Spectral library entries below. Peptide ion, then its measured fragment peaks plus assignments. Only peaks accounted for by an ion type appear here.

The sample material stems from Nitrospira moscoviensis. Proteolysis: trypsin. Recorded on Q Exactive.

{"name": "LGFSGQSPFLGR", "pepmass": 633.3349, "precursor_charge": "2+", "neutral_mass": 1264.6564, "mass": [101.071,112.087,120.080,143.118,157.108,158.092,171.112,175.118,232.139,273.118,292.128,318.179,572.309,589.340,676.374,844.428,861.450,948.486], "i": [0.04,0.12,1.00,0.05,0.05,0.07,0.13,0.46,0.13,0.04,0.07,0.04,0.04,0.21,0.23,0.04,0.26,0.31], "ann": ["immonium Q","immonium R-NH3","immonium F","a2","y1-H2O","y1-NH3","b2","y1","y2","int. SGQ","int. GFS","b3","y5-NH3","y5","y6","y8-NH3","y8","y9"]}
Estimated confidence: 99%

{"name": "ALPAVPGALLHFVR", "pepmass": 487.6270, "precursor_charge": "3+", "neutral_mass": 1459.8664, "mass": [110.071,120.080,157.133,158.092,175.118,185.128,226.117,242.149,268.165,279.659,339.201,421.255,424.287,452.283,456.770,505.299,558.313,671.395,784.476,855.505,912.525,1009.587], "i": [0.11,1.00,0.45,0.09,0.34,0.20,0.22,0.06,0.14,0.08,0.10,0.07,0.05,0.03,0.05,0.50,0.23,0.17,0.09,0.05,0.13,0.21], "ann": ["immonium H","immonium F","a2","y1-NH3","y1","b2","int. PGA","int. GAL","int. PAV","y4++","int. PGAL","y3","a5","b5","y8++","y9++","y4","y5","y6","y7","y8","y9"]}
Estimated confidence: 99%

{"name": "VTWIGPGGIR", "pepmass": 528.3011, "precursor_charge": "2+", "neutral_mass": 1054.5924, "mass": [74.061,86.097,158.092,159.091,173.128,175.118,183.112,201.123,260.138,270.122,272.175,288.132,300.170,369.192,387.199,402.243,482.269,499.298,539.292,556.318,652.375,669.401,855.480,956.522], "i": [0.05,0.31,0.04,1.00,0.21,0.18,0.05,0.13,0.07,0.07,0.29,0.15,0.05,0.15,0.03,0.03,0.03,0.22,0.09,0.95,0.03,0.41,0.22,0.03], "ann": ["immonium T","immonium L/I","y1-NH3","immonium W","a2","y1","b2-H2O","b2","int. TW-CO","int. TW-H2O","int. WI-CO","int. TW","int. WI","b3-H2O","b3","y4","b4-H2O","y5","b5-H2O","y6","y7-NH3","y7","y8","y9"]}
Estimated confidence: 99%